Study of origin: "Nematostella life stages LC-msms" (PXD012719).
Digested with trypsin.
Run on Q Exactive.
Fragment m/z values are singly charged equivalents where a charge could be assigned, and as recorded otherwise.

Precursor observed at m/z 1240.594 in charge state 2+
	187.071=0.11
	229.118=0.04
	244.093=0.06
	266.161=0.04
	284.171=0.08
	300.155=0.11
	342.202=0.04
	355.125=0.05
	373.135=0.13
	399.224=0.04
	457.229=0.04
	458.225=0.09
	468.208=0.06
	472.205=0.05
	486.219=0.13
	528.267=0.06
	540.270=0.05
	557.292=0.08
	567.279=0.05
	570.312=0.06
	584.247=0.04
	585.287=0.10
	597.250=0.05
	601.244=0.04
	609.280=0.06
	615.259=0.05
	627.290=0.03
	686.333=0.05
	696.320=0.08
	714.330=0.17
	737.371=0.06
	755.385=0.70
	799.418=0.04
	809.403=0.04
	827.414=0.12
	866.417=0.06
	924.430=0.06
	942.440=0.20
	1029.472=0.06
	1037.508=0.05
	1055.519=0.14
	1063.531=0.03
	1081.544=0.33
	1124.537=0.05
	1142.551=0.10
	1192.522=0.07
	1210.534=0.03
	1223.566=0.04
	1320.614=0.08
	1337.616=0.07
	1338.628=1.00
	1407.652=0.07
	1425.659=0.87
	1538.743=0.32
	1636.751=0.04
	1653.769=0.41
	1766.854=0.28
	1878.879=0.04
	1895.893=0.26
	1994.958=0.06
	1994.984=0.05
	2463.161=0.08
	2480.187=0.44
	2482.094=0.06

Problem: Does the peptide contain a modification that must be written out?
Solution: Yes. Modification entry: carbamidomethylation on C13 and carbamidomethylation on C18.

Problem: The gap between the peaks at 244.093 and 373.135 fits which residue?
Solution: The two peaks differ by 129.042; this matches glutamate (E), residue mass 129.043.

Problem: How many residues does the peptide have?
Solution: The peptide is 22 residues long.

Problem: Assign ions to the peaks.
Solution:
187.071	b2
229.118	int VE
244.093	b3
266.161	y2-H2O
284.171	y2
300.155	int GEI
342.202	int EIV
355.125	b4-H2O
373.135	b4
399.224	int GEIV
457.229	int VELD
458.225	a5
468.208	b5-H2O
486.219	b5
557.292	a6
567.279	b6-H2O
584.247	int PC[Carbamidomethyl]PTQ
585.287	b6
609.280	int PC[Carbamidomethyl]TLH
686.333	a7
696.320	b7-H2O
714.330	b7
737.371	y6-H2O
755.385	y6
799.418	a8
809.403	b8-H2O
827.414	b8
866.417	y7-NH3
924.430	b9-H2O
942.440	b9
1037.508	b10-H2O
1055.519	b10
1063.531	y9-H2O
1081.544	y9
1124.537	b11-H2O
1142.551	b11
1223.566	y10-H2O
1320.614	y11-H2O
1338.628	y11
1407.652	y12-H2O
1425.659	y12
1538.743	y13
1636.751	y14-NH3
1653.769	y14
1766.854	y15
1878.879	y16-NH3
1895.893	y16
1994.958	y17
2480.187	precursor

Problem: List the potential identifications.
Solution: GEGEIVELDISPC[Carbamidomethyl]PTQPC[Carbamidomethyl]TLHK - 0.99